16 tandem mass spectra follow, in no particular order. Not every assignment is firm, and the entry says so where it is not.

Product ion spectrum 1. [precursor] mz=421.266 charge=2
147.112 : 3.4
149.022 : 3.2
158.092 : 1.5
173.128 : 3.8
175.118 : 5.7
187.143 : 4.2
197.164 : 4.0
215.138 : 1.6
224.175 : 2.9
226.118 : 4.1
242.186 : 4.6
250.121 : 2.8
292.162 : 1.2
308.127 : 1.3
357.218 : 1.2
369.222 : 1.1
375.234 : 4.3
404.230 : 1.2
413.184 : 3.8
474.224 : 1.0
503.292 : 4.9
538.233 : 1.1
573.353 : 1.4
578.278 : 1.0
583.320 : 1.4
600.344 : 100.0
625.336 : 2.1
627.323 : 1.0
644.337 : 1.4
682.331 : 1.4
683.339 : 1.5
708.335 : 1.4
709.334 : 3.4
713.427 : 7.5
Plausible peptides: {"KLPQVTR": "firm"}
Ions assigned: 158.092 = y1-NH3, 175.118 = y1, 224.175 = b2-H2O, 226.118 = int. PQ, 242.186 = b2, 292.162 = y5-NH3 2+, 357.218 = y6 2+, 375.234 = y3, 503.292 = y4, 583.320 = y5-NH3, 600.344 = y5, 713.427 = y6

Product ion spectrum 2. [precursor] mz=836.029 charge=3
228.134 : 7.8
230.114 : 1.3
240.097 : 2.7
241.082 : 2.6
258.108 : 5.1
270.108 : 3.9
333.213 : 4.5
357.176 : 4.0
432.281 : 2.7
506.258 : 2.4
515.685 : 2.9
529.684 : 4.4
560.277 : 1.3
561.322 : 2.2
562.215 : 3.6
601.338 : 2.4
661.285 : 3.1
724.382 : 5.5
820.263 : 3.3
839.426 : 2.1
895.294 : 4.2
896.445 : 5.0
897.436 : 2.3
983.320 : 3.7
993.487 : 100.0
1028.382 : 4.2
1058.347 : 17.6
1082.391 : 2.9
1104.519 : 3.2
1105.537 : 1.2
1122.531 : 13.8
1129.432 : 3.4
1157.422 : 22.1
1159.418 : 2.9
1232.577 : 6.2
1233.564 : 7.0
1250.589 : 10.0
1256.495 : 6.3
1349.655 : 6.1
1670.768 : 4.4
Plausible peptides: {"DGSC[+305.0682]GVAYVVQEPGDYEVSVK": "speculative"}
Ions assigned: 228.134 = int. VQ, 230.114 = int. QE-CO, 240.097 = int. QE-H2O, 258.108 = int. QE, 270.108 = int. PGD, 333.213 = y3, 357.176 = int. VQE, 432.281 = y4, 561.322 = y5, 562.215 = int. PGDYE, 661.285 = int. PGDYEV, 724.382 = y6, 895.294 = b7, 896.445 = y8, 993.487 = y9, 1058.347 = b8, 1104.519 = y10-H2O, 1122.531 = y10, 1129.432 = a9, 1157.422 = b9, 1232.577 = y11-H2O, 1233.564 = y11-NH3, 1250.589 = y11, 1256.495 = b10, 1349.655 = y12

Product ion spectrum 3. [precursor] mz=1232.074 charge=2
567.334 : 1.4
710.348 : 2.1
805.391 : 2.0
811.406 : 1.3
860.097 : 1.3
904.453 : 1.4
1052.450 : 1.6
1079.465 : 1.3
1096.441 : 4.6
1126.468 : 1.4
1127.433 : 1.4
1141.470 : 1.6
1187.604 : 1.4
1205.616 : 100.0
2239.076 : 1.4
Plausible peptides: no confident match

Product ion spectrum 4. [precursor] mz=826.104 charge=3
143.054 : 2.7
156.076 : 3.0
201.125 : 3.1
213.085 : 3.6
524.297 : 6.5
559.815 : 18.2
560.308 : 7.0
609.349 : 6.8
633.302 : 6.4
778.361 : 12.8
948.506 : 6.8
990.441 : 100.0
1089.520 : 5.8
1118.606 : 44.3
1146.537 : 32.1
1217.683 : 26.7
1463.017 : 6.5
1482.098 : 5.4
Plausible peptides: {"LLAHPSITDVAVIGVPDMTWGQR": "good"}
Ions assigned: 213.085 = int. PD, 524.297 = b10 2+, 559.815 = b11 2+, 609.349 = b12 2+, 778.361 = y6, 948.506 = b9, 990.441 = y8, 1089.520 = y9, 1118.606 = b11, 1146.537 = y10, 1217.683 = b12

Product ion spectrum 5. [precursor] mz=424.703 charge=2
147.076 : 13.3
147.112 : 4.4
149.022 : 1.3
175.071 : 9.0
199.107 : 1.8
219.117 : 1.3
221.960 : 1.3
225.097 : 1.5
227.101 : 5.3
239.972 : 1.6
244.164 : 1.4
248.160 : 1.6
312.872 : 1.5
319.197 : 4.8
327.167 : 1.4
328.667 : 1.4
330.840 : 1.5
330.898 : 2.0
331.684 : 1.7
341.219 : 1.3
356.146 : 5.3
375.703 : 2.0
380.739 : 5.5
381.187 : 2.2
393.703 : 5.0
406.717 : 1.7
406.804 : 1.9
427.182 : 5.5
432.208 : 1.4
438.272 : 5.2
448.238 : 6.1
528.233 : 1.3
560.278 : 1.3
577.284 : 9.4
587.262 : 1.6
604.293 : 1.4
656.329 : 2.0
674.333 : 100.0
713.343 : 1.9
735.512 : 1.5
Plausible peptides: {"SSPEEATK": "firm"}
Ions assigned: 147.076 = a2, 147.112 = y1, 175.071 = b2, 199.107 = int. PE-CO, 227.101 = int. PE, 248.160 = y2, 319.197 = y3, 328.667 = y6-H2O 2+, 356.146 = int. PEE, 381.187 = y7 2+, 427.182 = int. PEEA, 448.238 = y4, 528.233 = int. PEEAT, 577.284 = y5, 656.329 = y6-H2O, 674.333 = y6

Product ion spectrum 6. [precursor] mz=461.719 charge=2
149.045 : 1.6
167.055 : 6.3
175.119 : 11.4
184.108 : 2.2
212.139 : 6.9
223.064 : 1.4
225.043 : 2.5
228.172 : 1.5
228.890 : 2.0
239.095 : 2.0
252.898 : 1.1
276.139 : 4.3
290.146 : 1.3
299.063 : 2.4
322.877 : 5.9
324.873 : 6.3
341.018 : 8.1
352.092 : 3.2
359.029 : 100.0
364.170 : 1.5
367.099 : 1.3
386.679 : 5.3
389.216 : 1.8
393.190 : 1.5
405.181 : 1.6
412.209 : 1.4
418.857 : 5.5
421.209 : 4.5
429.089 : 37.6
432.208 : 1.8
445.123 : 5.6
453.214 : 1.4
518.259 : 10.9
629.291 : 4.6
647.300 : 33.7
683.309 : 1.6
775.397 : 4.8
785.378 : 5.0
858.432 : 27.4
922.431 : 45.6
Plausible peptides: {"M[Oxidation]KEEVDR": "firm"}
Ions assigned: 175.119 = y1, 212.139 = b2-CH4SO, 276.139 = b2, 290.146 = y2, 389.216 = y3, 405.181 = b3, 518.259 = y4, 629.291 = y5-H2O, 647.300 = y5, 775.397 = y6, 922.431 = prec

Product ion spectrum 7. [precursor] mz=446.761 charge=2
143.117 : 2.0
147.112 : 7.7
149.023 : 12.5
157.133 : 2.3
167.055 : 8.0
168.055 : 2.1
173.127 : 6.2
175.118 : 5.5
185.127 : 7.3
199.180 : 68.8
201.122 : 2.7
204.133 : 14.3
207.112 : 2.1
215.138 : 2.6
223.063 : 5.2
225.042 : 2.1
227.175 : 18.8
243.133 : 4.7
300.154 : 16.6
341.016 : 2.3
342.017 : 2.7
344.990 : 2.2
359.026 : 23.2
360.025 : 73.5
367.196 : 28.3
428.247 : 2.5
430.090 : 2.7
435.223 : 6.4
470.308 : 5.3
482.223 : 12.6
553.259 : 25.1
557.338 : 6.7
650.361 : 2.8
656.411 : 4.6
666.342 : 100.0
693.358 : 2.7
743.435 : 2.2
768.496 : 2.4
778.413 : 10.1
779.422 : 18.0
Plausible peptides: {"LILADYGK": "firm"}
Ions assigned: 147.112 = y1, 157.133 = int. LA-CO, 185.127 = int. LA, 199.180 = a2, 204.133 = y2, 227.175 = b2, 300.154 = int. LAD, 367.196 = y3, 482.223 = y4, 553.259 = y5, 666.342 = y6, 779.422 = y7

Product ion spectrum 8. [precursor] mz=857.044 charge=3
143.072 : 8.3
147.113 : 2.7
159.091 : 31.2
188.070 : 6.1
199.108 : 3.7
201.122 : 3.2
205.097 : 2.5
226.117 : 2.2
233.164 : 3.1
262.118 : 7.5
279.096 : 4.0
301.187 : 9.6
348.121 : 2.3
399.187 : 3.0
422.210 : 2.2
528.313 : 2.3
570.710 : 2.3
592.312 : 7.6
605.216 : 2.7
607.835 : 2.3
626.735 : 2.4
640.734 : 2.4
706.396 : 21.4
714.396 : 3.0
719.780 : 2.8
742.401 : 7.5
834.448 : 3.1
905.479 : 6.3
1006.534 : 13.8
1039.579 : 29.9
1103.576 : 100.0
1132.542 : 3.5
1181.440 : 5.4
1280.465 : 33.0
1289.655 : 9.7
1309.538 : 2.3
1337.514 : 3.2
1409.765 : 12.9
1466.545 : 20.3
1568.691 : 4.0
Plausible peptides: {"HLC[+305.0682]GDTNYAWPTAEIAVM[+15.9949]GAK": "speculative"}
Ions assigned: 147.113 = y1, 159.091 = Imm-W, 199.108 = int. PT, 201.122 = y2-NH3, 399.187 = int. PTAE, 422.210 = y4, 528.313 = y6-CH4SO, 592.312 = y6, 605.216 = b8 2+, 640.734 = b9 2+, 834.448 = y8, 905.479 = y9, 1006.534 = y10, 1039.579 = y11-CH4SO, 1103.576 = y11, 1280.465 = b9, 1289.655 = y12, 1466.545 = b10

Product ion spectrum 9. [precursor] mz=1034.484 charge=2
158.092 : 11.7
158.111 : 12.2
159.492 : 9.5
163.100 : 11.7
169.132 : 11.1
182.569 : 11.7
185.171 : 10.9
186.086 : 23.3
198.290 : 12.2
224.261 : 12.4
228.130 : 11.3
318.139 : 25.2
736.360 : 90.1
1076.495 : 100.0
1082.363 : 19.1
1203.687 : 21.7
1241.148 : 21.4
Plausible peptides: {"VVLHDGDPNEPVSDYINAN": "tentative"}
Ions assigned: 186.086 = y2-H2O, 318.139 = y3, 736.360 = b7, 1076.495 = b10

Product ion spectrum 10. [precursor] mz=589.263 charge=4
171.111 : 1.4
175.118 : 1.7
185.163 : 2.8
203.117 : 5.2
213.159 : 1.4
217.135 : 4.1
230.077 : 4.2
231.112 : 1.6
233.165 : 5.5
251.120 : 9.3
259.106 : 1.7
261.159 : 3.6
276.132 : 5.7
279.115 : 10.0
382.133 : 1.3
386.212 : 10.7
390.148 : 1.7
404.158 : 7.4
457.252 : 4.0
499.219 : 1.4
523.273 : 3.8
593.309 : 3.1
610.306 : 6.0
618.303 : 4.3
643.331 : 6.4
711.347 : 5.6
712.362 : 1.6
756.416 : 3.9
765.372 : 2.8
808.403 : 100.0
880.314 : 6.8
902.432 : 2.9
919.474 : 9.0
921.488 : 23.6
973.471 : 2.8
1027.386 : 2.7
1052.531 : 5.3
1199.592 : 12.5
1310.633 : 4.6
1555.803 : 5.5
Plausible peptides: {"DNTC[+119.0041]VVEFQFMLPTSHPNR": "speculative"}
Ions assigned: 175.118 = y1, 230.077 = b2, 251.120 = int. FM-CO, 276.132 = int. FQ, 279.115 = int. FM, 386.212 = y3, 523.273 = y4, 610.306 = y5, 711.347 = y6, 808.403 = y7, 880.314 = b7, 921.488 = y8, 1027.386 = b8, 1052.531 = y9, 1199.592 = y10, 1310.633 = y11-NH3

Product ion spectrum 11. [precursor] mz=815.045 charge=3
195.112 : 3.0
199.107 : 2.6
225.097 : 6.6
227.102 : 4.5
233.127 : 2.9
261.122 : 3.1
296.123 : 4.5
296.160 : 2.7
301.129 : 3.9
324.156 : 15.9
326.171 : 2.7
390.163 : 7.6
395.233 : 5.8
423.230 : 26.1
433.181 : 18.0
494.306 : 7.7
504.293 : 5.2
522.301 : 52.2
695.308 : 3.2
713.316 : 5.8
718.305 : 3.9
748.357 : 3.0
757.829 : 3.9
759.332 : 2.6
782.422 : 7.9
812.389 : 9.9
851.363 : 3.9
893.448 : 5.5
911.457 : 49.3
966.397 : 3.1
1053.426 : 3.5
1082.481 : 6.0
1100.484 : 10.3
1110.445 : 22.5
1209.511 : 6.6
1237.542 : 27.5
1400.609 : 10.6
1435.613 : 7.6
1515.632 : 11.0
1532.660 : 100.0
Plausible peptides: no peptide assigned

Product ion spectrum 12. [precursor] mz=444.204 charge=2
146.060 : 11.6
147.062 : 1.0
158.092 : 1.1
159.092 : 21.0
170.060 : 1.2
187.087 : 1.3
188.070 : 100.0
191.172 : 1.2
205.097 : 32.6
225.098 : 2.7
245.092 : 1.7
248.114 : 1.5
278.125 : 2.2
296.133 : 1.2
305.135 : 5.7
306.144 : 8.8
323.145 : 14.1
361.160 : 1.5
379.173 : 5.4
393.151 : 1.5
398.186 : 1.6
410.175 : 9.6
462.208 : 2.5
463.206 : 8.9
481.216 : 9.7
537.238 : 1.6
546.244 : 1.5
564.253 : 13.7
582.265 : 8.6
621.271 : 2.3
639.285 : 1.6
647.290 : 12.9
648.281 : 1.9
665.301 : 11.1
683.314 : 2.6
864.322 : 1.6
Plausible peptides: {"NAHSATTW": "firm"}
Ions assigned: 158.092 = a2, 159.092 = Imm-W, 187.087 = y1-H2O, 205.097 = y1, 225.098 = int. HS, 278.125 = int. AHS-H2O, 296.133 = int. AHS, 305.135 = b3-H2O, 306.144 = y2, 323.145 = b3, 393.151 = b4-NH3, 410.175 = b4, 463.206 = b5-H2O, 481.216 = b5, 564.253 = b6-H2O, 582.265 = b6, 665.301 = b7-H2O, 683.314 = b7

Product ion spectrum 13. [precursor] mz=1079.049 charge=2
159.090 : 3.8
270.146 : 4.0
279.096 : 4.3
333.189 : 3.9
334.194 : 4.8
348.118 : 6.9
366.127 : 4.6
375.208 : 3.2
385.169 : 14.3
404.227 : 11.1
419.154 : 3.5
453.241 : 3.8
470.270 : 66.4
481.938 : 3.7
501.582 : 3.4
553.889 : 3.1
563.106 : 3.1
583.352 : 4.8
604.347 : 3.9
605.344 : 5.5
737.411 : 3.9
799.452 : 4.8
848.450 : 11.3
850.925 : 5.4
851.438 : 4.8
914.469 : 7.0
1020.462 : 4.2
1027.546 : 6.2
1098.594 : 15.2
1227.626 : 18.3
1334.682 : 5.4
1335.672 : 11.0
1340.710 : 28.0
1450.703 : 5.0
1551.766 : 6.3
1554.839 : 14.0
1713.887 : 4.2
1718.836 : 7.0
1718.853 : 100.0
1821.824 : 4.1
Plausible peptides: {"DGNASGTTLLEALDCILPPTR": "good"}
Ions assigned: 453.241 = y4-NH3, 470.270 = y4, 583.352 = y5, 799.452 = y7, 848.450 = y16-NH3 2+, 914.469 = y8, 1027.546 = y9, 1098.594 = y10, 1227.626 = y11, 1340.710 = y12, 1554.839 = y14

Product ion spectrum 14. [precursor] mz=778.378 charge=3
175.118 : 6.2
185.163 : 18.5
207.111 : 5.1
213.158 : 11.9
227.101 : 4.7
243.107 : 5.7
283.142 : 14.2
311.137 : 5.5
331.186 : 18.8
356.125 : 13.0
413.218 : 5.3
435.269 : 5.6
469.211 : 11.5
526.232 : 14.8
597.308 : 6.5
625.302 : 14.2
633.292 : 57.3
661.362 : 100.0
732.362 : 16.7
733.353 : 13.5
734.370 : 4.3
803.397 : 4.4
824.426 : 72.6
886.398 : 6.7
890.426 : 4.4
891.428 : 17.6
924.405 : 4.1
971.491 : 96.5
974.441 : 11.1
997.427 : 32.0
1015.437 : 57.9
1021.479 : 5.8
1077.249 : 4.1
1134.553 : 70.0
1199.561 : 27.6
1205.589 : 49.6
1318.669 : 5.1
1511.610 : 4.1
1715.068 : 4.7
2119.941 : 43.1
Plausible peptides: {"EPM[Oxidation]IGVN[Deamidated]QELAYFYPELFR": "fair", "EPM[Oxidation]IGVNQ[Deamidated]ELAYFYPELFR": "speculative"}
The peaks do not settle the modification site.
Ions assigned for the leading candidate: 175.118 = y1, 227.101 = b2, 283.142 = int. YF-CO, 311.137 = int. YF, 331.186 = y5 2+, 356.125 = b3-H2O, 435.269 = y3, 469.211 = b4-H2O, 526.232 = b5-H2O, 625.302 = b6-H2O, 661.362 = y5, 824.426 = y6, 886.398 = b8, 971.491 = y7, 997.427 = b9-H2O, 1015.437 = b9, 1134.553 = y8, 1199.561 = b11, 1205.589 = y9, 1318.669 = y10

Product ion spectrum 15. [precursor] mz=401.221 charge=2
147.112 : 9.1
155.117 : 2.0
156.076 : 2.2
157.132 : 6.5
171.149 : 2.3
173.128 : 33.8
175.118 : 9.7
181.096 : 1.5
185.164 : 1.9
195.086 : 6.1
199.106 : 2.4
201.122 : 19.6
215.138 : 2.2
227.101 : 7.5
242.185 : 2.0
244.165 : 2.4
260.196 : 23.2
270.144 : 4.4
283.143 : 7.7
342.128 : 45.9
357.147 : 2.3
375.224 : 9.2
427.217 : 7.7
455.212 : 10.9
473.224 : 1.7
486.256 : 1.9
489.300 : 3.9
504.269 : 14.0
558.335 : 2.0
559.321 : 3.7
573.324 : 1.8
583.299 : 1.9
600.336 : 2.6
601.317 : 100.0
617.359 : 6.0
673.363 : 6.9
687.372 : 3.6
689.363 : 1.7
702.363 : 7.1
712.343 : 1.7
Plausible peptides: {"VTPEDLK": "firm"}
Ions assigned: 147.112 = y1, 173.128 = a2, 181.096 = int. TP-H2O, 199.106 = int. TP, 201.122 = b2, 227.101 = int. PE, 242.185 = y2-H2O, 260.196 = y2, 342.128 = int. PED, 375.224 = y3, 427.217 = b4, 455.212 = int. PEDL, 486.256 = y4-H2O, 504.269 = y4, 601.317 = y5, 702.363 = y6

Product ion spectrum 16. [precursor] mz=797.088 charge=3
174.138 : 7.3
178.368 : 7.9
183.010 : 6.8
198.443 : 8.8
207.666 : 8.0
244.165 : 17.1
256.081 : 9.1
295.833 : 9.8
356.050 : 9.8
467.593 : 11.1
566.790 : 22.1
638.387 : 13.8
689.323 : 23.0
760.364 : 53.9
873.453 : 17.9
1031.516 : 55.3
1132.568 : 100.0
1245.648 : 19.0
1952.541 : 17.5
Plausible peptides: {"PLLGGSLMEYAILSAIAAMNEPK": "good"}
Ions assigned: 244.165 = y2, 638.387 = b7, 689.323 = y6, 760.364 = y7, 873.453 = y8, 1031.516 = y10, 1132.568 = b11, 1245.648 = b12

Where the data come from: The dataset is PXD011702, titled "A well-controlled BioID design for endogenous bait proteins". Source species: Homo sapiens. HCT116 cells, doxorubicin 1 µM and biotin 50 µM for 24 h, RIPA lysis, streptavidin bead enrichment of biotinylated proteins, on-bead trypsin digestion, label-free LC-MS/MS on Q Exactive (HCD). For digestion, trypsin was used. The instrument in this experiment was Q Exactive. Peaks come from MaxQuant's processed lists, in which most multiply charged fragments are given as 1+.